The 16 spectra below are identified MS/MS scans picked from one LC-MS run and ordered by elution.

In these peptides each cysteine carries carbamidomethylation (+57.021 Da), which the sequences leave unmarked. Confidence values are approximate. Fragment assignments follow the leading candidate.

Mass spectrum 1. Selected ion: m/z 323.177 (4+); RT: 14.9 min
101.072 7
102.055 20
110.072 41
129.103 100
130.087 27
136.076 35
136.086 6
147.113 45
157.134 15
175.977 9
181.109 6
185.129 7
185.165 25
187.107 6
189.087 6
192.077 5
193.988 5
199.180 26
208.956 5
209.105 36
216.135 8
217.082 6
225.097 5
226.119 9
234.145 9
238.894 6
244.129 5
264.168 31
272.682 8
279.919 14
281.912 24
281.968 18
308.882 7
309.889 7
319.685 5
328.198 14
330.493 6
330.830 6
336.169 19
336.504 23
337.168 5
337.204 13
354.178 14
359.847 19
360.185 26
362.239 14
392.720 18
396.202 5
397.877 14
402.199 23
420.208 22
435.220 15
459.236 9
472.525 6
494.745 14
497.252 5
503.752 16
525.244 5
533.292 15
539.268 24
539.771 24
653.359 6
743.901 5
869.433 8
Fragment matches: y1 +K 147.113 | y2 +S 234.145 | y3 +K 362.239 | y5 +YQ 653.359 | y7 +SE 869.433 | y7++ 435.220 | y8++ +H 503.752 | y8+++ 336.169 | y9++ +A 539.268 | y9+++ 359.847 | y1-H2O 129.103 | y1-NH3 130.087 | y2-H2O 216.135 | y8-H2O++ 494.745 | a2 185.165 | immonium Q 101.072 | immonium E 102.055 | immonium H 110.072 | immonium Y 136.076 | y8+++ isotope 336.504 | y9++ isotope 539.771
Candidate peptides:
1. VIAHSEYQKSK | 99%
PTMs: none
Theoretical neutral mass: 1288.6776 Da
Observed mass: 1288.679 Da

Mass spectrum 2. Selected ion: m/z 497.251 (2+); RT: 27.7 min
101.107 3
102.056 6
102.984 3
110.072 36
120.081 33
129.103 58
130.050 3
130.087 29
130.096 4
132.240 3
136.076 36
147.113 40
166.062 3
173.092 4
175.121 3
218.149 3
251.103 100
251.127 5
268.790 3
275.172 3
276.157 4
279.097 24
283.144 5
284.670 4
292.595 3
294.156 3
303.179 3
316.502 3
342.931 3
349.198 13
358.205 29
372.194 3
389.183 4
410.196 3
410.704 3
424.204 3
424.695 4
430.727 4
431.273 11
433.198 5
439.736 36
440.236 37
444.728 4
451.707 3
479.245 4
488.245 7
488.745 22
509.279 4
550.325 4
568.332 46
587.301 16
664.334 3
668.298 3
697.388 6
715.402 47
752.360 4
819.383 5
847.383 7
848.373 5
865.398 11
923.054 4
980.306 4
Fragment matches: y1 +K 147.113 | y2 +A 218.149 | y3 +G 275.172 | y4 +R 431.273 | y5 +H 568.332 | y5++ 284.670 | y6 +F 715.402 | y6++ 358.205 | y7++ +Y 439.736 | b2 +DY 279.097 | b7 847.383 | y1-H2O 129.103 | y1-NH3 130.087 | y5-NH3++ 276.157 | a2 251.103 | parent-H2O++ 488.245 | immonium K 101.107 | immonium H 110.072 | immonium F 120.081 | immonium Y 136.076 | y7++ isotope 440.236
Candidate peptides:
1. DYFHRGAK | 99%
PTMs: none
Theoretical neutral mass: 992.4828 Da
Observed mass: 992.487 Da

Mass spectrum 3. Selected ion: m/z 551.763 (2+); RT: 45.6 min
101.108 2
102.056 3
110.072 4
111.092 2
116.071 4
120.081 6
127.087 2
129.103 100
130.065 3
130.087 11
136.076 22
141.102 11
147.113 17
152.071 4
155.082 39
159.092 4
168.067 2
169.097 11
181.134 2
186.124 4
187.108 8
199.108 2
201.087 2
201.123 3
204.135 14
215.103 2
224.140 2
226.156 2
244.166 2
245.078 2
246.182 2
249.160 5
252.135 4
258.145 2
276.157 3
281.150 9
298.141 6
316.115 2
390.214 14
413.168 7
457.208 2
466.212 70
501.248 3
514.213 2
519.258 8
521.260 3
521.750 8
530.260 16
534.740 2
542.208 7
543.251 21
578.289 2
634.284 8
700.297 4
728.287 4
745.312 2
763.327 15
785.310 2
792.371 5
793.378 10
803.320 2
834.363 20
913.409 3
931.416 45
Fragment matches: y1 +K 147.113 | y2 +G 204.135 | y3 +W 390.214 | y4 +E 519.258 | y5 +D 634.284 | y6 +E 763.327 | y7 +A 834.363 | y8 +P 931.416 | y8++ 466.212 | y1-H2O 129.103 | y1-NH3 130.087 | y2-H2O 186.124 | y2-NH3 187.108 | y4-H2O 501.248 | y6-H2O 745.312 | y8-H2O 913.409 | y8-H2O++ 457.208 | b2-NH3 252.135 | parent-NH3++ 543.251 | internal PA-CO 141.102 | internal PA 169.097 | internal AE 201.087 | internal ED 245.078 | internal PAE 298.141 | internal AED 316.115 | internal PAED 413.168 | internal PAEDE 542.208 | internal PAEDEW 728.287 | immonium K 101.108 | immonium E 102.056 | immonium W 159.092
Candidate peptides:
1. (carb)-KPAEDEWGK | 99%
PTMs: carbamylation on the N-terminus
Theoretical neutral mass: 1101.5091 Da
Observed mass: 1101.511 Da

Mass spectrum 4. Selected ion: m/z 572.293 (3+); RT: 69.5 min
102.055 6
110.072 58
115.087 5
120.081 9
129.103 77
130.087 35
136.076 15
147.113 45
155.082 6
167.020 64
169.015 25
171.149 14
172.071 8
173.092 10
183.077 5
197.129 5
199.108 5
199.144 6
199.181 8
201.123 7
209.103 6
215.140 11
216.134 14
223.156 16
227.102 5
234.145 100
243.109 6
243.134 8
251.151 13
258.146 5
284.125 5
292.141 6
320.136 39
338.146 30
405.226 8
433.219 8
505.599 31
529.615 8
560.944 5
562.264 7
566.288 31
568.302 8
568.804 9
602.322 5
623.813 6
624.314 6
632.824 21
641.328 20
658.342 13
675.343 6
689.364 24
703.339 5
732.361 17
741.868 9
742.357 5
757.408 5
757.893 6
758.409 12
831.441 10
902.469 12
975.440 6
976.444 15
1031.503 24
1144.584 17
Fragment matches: y1 +K 147.113 | y2 +S 234.145 | y10++ 568.302 | y11++ +E 632.824 | y12++ +I 689.364 | y13++ +H 757.893 | y13+++ 505.599 | b3 +EAH 338.146 | y1-H2O 129.103 | y1-NH3 130.087 | y2-H2O 216.134 | y11-H2O++ 623.813 | b2-H2O 183.077 | b3-H2O 320.136 | b4-H2O 433.219 | b5-H2O 562.264 | b6-H2O 675.343 | b13-H2O++ 732.361 | a1 102.055 | a2 173.092 | parent-H2O+++ 566.288 | internal AH 209.103 | internal IE-CO 215.140 | internal HI-CO 223.156 | internal IE 243.134 | internal HI 251.151 | immonium H 110.072 | y10++ isotope 568.804 | y11-H2O++ isotope 624.314
Candidate peptides:
1. EAHIELLRDSTTDSK | 90%
PTMs: none
Theoretical neutral mass: 1713.8533 Da
Observed mass: 1713.857 Da

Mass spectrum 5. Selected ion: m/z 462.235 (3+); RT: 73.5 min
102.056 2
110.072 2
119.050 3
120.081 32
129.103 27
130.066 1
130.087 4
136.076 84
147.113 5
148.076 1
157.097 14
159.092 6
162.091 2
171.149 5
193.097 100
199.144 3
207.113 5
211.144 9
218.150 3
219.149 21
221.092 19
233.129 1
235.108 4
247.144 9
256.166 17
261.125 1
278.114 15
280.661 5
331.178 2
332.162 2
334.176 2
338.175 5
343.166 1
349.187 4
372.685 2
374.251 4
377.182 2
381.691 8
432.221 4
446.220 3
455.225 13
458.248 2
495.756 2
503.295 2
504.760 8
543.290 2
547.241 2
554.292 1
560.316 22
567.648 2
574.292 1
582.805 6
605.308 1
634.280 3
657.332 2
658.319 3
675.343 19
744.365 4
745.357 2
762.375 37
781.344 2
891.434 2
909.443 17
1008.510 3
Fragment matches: y1 +K 147.113 | y2 +A 218.150 | y3 +R 374.251 | y4 +E 503.295 | y5 +G 560.316 | y5++ 280.661 | y6 +N(deam) 675.343 | y6++ 338.175 | y7 +S 762.375 | y7++ 381.691 | y8 +F 909.443 | y8++ 455.225 | y9 +V 1008.510 | y9++ 504.760 | y10++ +V 554.292 | y11++ +G 582.805 | b2 +GY 221.092 | b3 +G 278.114 | b4 +V 377.182 | y1-H2O 129.103 | y1-NH3 130.087 | y5-NH3 543.290 | y6-H2O 657.332 | y6-NH3 658.319 | y7-H2O 744.365 | y7-H2O++ 372.685 | y8-H2O 891.434 | y8-H2O++ 446.220 | y9-H2O++ 495.756 | y11-NH3++ 574.292 | b6-H2O 605.308 | a2 193.097 | a4 349.187 | internal GV 157.097 | internal VV-CO 171.149 | internal VV 199.144 | internal FS-CO 207.113 | internal VF-CO 219.149 | internal FS 235.108 | internal VF 247.144 | internal GVV 256.166 | internal VFS 334.176 | immonium E 102.056 | immonium F 120.081 | immonium Y 136.076
Candidate peptides:
1. GYGVVFSN(deam)GERAK | 99%
PTMs: deamidation on N8
Theoretical neutral mass: 1383.6783 Da
Observed mass: 1383.683 Da

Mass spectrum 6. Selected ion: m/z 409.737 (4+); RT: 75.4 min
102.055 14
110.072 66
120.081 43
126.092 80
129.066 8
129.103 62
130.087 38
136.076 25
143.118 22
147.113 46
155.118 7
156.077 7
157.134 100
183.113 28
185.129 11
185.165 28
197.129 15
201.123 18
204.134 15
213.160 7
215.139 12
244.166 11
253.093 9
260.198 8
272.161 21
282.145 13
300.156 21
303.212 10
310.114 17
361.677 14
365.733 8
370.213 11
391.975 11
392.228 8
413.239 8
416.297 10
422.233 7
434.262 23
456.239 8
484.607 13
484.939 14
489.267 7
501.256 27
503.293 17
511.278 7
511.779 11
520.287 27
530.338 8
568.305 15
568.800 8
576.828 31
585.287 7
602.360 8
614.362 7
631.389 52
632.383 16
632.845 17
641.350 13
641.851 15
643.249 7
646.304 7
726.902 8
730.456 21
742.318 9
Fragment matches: y1 +K 147.113 | y2 +R 303.212 | y3 +L 416.297 | y4 +N 530.338 | y5 +T 631.389 | y6 +V 730.456 | y6++ 365.733 | y7++ +H 434.262 | y9++ +GD 520.287 | y10++ +L 576.828 | y11++ +E 641.350 | y1-H2O 129.103 | y1-NH3 130.087 | y5-NH3 614.362 | y9-H2O++ 511.278 | internal ELG-H2O 282.145 | internal ELG 300.156 | internal GDH 310.114 | immonium E 102.055 | immonium H 110.072 | y11++ isotope 641.851
Candidate peptides:
1. (ac)-AIKELGDHVTNLRK | 99%
PTMs: acetylation on the N-terminus
Theoretical neutral mass: 1634.9104 Da
Observed mass: 1634.919 Da

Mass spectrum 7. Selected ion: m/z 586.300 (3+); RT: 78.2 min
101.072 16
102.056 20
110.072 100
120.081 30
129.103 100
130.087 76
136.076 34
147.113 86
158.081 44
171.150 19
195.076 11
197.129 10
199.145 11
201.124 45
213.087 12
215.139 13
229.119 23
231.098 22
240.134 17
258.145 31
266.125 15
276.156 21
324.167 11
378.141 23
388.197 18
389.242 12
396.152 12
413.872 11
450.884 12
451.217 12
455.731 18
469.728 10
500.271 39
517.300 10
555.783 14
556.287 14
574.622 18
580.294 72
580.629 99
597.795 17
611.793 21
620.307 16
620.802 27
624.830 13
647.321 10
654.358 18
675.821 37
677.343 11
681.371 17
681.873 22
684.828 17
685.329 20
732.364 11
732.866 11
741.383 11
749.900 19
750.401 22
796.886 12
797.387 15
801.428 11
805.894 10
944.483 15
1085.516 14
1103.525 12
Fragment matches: y1 +K 147.113 | y2 +E 276.156 | y3 +L 389.242 | y4 +Q 517.300 | y5 +H 654.358 | y6 +F 801.428 | y9++ +RQY 624.830 | y10++ +L 681.371 | y11++ +H 749.900 | b3 +EEH 396.152 | b8 1103.525 | b9++ +H 620.802 | b10++ +Q 684.828 | b12++ +LE 805.894 | y1-H2O 129.103 | y1-NH3 130.087 | y2-H2O 258.145 | y4-NH3 500.271 | y11-NH3++ 741.383 | b3-H2O 378.141 | b5-H2O 647.321 | b5-H2O++ 324.167 | b6-H2O++ 388.197 | b7-H2O++ 469.728 | b8-H2O 1085.516 | b9-H2O++ 611.793 | b10-H2O++ 675.821 | b11-H2O++ 732.364 | b12-H2O++ 796.886 | a1 102.056 | a2 231.098 | parent-H2O+++ 580.294 | parent-NH3+++ 580.629 | internal HQ 266.125 | immonium Q 101.072 | immonium H 110.072 | immonium F 120.081 | immonium Y 136.076 | y10++ isotope 681.873 | b10++ isotope 685.329 | b11-H2O++ isotope 732.866 | y11++ isotope 750.401 | b12-H2O++ isotope 797.387
Candidate peptides:
1. EEHLRQYFHQLEK | 99%
PTMs: none
Theoretical neutral mass: 1755.8693 Da
Observed mass: 1755.878 Da

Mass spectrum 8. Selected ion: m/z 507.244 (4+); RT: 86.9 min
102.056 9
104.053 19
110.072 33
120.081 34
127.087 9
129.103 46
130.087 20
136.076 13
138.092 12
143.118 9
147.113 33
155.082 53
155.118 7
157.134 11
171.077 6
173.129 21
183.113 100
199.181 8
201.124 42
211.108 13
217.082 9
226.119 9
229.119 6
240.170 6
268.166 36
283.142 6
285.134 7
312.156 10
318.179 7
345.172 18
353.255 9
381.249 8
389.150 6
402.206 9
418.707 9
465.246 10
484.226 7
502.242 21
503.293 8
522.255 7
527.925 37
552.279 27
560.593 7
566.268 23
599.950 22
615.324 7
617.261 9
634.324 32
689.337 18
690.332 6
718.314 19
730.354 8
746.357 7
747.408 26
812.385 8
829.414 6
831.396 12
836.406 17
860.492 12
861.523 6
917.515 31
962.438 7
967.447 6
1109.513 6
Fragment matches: y1 +K 147.113 | y3 +GN 318.179 | y4 +F 465.246 | y5 +S 552.279 | y6 +H 689.337 | y6++ 345.172 | y7 +F 836.406 | y7++ 418.707 | y8 +M 967.447 | y8++ 484.226 | y14+++ 527.925 | y15+++ +D 566.268 | y16+++ +T 599.950 | b2 +EV 229.119 | y1-H2O 129.103 | y1-NH3 130.087 | b2-H2O 211.108 | b3-H2O 312.156 | a1 102.056 | a2 201.124 | immonium M 104.053 | immonium H 110.072 | immonium F 120.081
Candidate peptides:
1. EVTDSRSGNIMFHSFGNK | 99%
PTMs: none
Theoretical neutral mass: 2024.9374 Da
Observed mass: 2024.947 Da

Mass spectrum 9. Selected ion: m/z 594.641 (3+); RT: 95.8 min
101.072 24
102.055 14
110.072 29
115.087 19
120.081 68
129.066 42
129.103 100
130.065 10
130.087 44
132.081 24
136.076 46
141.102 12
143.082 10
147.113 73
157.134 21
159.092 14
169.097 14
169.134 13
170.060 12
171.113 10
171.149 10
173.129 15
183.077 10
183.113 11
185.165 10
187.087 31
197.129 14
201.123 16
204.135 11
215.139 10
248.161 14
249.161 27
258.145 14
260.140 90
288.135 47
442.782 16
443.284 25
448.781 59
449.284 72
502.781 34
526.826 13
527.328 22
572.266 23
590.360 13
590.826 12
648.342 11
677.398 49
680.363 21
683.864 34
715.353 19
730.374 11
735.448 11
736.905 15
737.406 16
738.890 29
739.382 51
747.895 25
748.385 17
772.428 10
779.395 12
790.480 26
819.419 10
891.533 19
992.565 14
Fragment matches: y1 +K 147.113 | y5 590.360 | y6 +S 677.398 | y7 +L 790.480 | y8 +T 891.533 | y9 +T 992.565 | y11++ +TS 590.826 | y12++ +D 648.342 | y13++ +A 683.864 | y14++ +Q 747.895 | b2 +TW 288.135 | y1-H2O 129.103 | y1-NH3 130.087 | y14-H2O++ 738.890 | y14-NH3++ 739.382 | a2 260.140 | immonium Q 101.072 | immonium W 159.092
Candidate peptides:
1. TWQADTSTTLSSIRSK | 99%
PTMs: none
Theoretical neutral mass: 1780.8955 Da
Observed mass: 1780.901 Da

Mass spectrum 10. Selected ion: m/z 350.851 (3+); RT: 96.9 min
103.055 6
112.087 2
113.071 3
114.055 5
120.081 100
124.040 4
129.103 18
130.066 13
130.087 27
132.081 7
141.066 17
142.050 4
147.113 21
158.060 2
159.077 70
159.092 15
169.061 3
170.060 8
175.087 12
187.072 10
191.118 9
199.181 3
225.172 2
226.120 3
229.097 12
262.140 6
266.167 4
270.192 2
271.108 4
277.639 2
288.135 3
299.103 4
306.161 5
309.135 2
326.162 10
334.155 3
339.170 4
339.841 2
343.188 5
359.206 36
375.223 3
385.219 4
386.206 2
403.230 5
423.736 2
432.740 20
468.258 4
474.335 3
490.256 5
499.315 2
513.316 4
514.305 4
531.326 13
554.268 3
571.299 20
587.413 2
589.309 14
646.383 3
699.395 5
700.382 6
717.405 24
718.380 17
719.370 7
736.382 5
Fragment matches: y1 +K 147.113 | y2 +D 262.140 | y3 +L 375.223 | y4 +R 531.326 | y4++ 266.167 | y5 +W 717.405 | y5++ 359.206 | y6++ +F 432.740 | y7++ +A 468.258 | b2 +DA 187.072 | y1-H2O 129.103 | y1-NH3 130.087 | y4-H2O 513.316 | y5-H2O 699.395 | y5-NH3 700.382 | y6-H2O++ 423.736 | b2-H2O 169.061 | a2 159.077 | internal RL 270.192 | internal FW-CO 306.161 | internal FW 334.155 | internal WR 343.188 | internal RLD 385.219 | internal FWR 490.256 | internal WRLD 571.299 | immonium R-NH3 112.087 | immonium F 120.081 | immonium W 159.092
Candidate peptides:
1. DAFWRLDK | 99%
PTMs: none
Theoretical neutral mass: 1049.5294 Da
Observed mass: 1049.531 Da

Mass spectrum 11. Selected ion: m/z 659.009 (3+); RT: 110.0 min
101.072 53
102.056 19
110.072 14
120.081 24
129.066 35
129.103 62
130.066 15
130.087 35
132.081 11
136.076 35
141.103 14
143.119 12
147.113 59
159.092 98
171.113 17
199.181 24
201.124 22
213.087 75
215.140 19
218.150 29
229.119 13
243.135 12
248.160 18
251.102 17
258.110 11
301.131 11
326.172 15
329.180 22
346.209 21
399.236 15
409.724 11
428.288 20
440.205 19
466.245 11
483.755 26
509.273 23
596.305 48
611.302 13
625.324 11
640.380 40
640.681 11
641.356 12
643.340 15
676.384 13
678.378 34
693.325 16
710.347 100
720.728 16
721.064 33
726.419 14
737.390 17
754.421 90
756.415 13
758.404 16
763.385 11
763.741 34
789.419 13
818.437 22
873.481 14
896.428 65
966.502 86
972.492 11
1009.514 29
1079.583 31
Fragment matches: y1 +K 147.113 | y2 +A 218.150 | y3 +Q 346.209 | y4 +Y 509.273 | y5 +S 596.305 | y6 +N 710.347 | y7 +W 896.428 | y8 +L 1009.514 | y10++ +PD 611.302 | b2 +IE 243.135 | b3 +R 399.236 | b5 +IQ 640.380 | b6 +N 754.421 | b8 +PD 966.502 | b8++ 483.755 | b9 +L 1079.583 | y1-H2O 129.103 | y1-NH3 130.087 | y2-NH3 201.124 | y3-NH3 329.180 | y6-NH3 693.325 | y7-NH3++ 440.205 | b6-NH3 737.390 | a2 215.140 | internal PD 213.087 | internal DL 229.119 | internal SY 251.102 | internal WN 301.131 | internal PDL 326.172 | immonium Q 101.072 | immonium E 102.056 | immonium Y 136.076 | immonium W 159.092
Candidate peptides:
1. IERIQNPDLWNSYQAK | 99%
PTMs: none
Theoretical neutral mass: 1973.9959 Da
Observed mass: 1974.005 Da

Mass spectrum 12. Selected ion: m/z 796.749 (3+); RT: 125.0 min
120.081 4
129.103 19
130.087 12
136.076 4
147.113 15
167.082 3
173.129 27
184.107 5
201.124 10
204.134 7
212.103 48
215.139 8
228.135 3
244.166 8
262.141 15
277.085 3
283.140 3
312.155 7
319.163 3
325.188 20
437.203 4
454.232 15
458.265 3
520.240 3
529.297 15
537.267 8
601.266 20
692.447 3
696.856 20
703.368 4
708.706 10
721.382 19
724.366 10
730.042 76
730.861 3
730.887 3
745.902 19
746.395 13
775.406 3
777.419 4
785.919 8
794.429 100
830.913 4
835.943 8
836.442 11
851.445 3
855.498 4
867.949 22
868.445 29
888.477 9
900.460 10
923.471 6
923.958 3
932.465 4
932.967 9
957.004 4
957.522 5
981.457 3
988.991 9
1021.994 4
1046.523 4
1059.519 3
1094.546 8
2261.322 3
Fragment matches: y1 +K 147.113 | y2 +D 262.141 | y4 +PV 458.265 | y5 +A 529.297 | y15++ 745.902 | y16++ +P 794.429 | y17++ +M(ox) 867.949 | y18++ +E 932.465 | y19++ +L 988.991 | y21++ +PN 1094.546 | y21+++ 730.042 | b2 +SI 201.124 | y1-H2O 129.103 | y1-NH3 130.087 | y16-NH3++ 785.919 | y18-H2O++ 923.471 | y18-NH3++ 923.958 | y19-CH4SO++ 957.004 | b16-NH3++ 835.943 | a2 173.129 | internal PVD 312.155 | internal IPN 325.188 | internal PNLE 454.232 | internal PNLEM(ox) 601.266 | b16-NH3++ isotope 836.442 | y17++ isotope 868.445
Candidate peptides:
1. SIPNLEM(ox)PPATGPLPRGDAPVDK | 90%
PTMs: oxidation on M7
Theoretical neutral mass: 2387.2155 Da
Observed mass: 2387.225 Da

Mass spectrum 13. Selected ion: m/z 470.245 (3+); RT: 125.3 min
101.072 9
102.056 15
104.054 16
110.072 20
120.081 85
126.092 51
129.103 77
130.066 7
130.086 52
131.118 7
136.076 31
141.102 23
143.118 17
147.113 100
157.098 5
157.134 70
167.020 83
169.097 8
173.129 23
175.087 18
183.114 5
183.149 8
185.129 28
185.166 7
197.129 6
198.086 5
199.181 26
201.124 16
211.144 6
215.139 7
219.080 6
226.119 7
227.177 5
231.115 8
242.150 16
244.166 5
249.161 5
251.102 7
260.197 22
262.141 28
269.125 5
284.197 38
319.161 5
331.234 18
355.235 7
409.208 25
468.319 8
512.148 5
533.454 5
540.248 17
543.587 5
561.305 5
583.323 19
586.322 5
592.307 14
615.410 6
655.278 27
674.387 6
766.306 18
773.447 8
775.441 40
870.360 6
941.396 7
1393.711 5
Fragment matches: y1 +K 147.113 | y2 +D 262.141 | y3 +F 409.208 | y4 +M 540.248 | y5 +D 655.278 | y7 +SQ 870.360 | y8 +A 941.396 | b4 468.319 | y1-H2O 129.103 | y1-NH3 130.086 | y6-NH3 766.306 | immonium Q 101.072 | immonium M 104.054 | immonium F 120.081
Candidate peptides:
1. (ac)-ALLKASQDMFDK | 98%
PTMs: acetylation on the N-terminus
Theoretical neutral mass: 1407.7068 Da
Observed mass: 1407.713 Da

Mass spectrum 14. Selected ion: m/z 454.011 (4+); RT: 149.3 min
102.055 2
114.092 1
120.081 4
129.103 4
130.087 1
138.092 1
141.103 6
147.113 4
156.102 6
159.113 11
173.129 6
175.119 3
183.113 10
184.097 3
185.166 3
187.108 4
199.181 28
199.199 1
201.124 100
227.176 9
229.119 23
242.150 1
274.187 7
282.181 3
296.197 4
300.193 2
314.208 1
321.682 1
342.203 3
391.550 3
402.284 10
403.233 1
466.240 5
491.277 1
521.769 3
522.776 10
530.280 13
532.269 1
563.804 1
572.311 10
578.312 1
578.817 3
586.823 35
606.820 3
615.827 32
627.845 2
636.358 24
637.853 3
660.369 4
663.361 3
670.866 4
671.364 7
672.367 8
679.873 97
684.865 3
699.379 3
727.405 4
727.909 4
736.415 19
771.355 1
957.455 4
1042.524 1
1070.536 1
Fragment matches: y1 +K 147.113 | y3 +VR 402.284 | y5 +EE 660.369 | y8++ +QRD 530.280 | y9++ +L 586.823 | y9+++ 391.550 | y10++ +V 636.358 | y11++ +S 679.873 | y12++ +L 736.415 | y12+++ 491.277 | b2 +DL 229.119 | b3 +I 342.203 | y1-H2O 129.103 | y1-NH3 130.087 | y5-H2O++ 321.682 | y8-NH3 1042.524 | y8-NH3++ 521.769 | y9-NH3++ 578.312 | y10-NH3++ 627.845 | y11-H2O++ 670.866 | y11-NH3++ 671.364 | y12-H2O++ 727.405 | y12-NH3++ 727.909 | a2 201.124 | a3 314.208 | internal SV-CO 159.113 | internal SV 187.108 | internal LI-CO 199.181 | internal LI 227.176 | internal LQ 242.150 | internal LSV-H2O 282.181 | internal LSV 300.193 | immonium E 102.055
Candidate peptides:
1. DLILSVLQRDEEVRK | 99%
PTMs: none
Theoretical neutral mass: 1812.0105 Da
Observed mass: 1812.015 Da

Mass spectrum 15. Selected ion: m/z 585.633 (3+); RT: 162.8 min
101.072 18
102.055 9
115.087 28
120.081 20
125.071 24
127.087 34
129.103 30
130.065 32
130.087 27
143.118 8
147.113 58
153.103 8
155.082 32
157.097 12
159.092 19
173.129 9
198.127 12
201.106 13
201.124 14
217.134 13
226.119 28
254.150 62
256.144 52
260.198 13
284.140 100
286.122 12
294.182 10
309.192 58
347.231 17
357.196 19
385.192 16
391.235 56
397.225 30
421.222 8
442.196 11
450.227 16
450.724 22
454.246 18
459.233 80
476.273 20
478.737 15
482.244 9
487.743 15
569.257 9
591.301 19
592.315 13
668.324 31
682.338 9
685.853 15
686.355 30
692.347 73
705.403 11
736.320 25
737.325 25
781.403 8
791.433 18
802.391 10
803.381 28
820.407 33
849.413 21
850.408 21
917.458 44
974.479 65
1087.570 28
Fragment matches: y1 +K 147.113 | y2 +I 260.198 | y3 +S 347.231 | y4 +E 476.273 | y5 +D 591.301 | y6 +T 692.347 | y7 +Q 820.407 | y8 +P 917.458 | y8++ 459.233 | y9 +G 974.479 | y9++ 487.743 | y10 +L 1087.570 | y12++ +PW 685.853 | b2 +VG 157.097 | b3 +P 254.150 | b4 +M 385.192 | b5 +P 482.244 | b6 +W 668.324 | b7 +L 781.403 | y1-NH3 130.087 | y7-H2O 802.391 | y7-NH3 803.381 | y8-H2O++ 450.227 | y8-NH3++ 450.724 | y9-H2O++ 478.737 | a2 129.103 | a4 357.196 | a5 454.246 | internal GP-CO 127.087 | internal GP 155.082 | internal SI-CO 173.129 | internal SI 201.124 | internal PQ 226.119 | internal PW-CO 256.144 | internal PW 284.140 | internal GPM 286.122 | internal PWL 397.225 | internal PQTD 442.196 | internal PMPWLG 682.338 | immonium Q 101.072 | immonium E 102.055 | immonium W 159.092
Candidate peptides:
1. VGPMPWLGPQTDESIK | 99%
PTMs: none
Theoretical neutral mass: 1753.8709 Da
Observed mass: 1753.877 Da

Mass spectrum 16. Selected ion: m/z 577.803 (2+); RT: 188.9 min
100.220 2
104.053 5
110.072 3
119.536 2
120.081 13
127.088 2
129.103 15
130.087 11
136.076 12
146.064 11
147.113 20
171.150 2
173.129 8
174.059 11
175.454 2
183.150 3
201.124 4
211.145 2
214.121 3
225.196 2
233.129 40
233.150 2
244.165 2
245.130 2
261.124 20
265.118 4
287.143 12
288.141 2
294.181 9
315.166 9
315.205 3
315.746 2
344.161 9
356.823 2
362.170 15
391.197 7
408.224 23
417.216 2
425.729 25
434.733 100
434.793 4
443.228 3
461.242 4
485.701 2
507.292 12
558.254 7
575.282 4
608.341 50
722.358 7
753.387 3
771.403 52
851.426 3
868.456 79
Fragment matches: y1 +K 147.113 | y2 +F 294.181 | y3 +N 408.224 | y4 +V 507.292 | y5 +T 608.341 | y6 +Y 771.403 | y7 +P 868.456 | y7++ 434.733 | b1 +(ac)-M 174.059 | b2 +L 287.143 | y1-H2O 129.103 | y1-NH3 130.087 | y3-NH3 391.197 | y6-H2O 753.387 | y7-NH3 851.426 | y7-H2O++ 425.729 | a1 146.064 | internal TV-CO 173.129 | internal LP-CO 183.150 | internal TV 201.124 | internal LP 211.145 | internal VN 214.121 | internal PY-CO 233.129 | internal PY 261.124 | internal YT 265.118 | internal TVN 315.166 | internal PYT-H2O 344.161 | internal PYT 362.170 | internal PYTV 461.242 | internal PYTVN 575.282 | immonium M 104.053 | immonium F 120.081 | immonium Y 136.076
Candidate peptides:
1. (ac)-MLPYTVNFK | 99%
PTMs: acetylation on the N-terminus
Theoretical neutral mass: 1153.5842 Da
Observed mass: 1153.591 Da

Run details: The sample originates from Homo sapiens. Recorded for this sample: method: Q Exactive, LC-MS/MS. Peptides were generated by digestion with trypsin. Peptide fragmentation: HCD.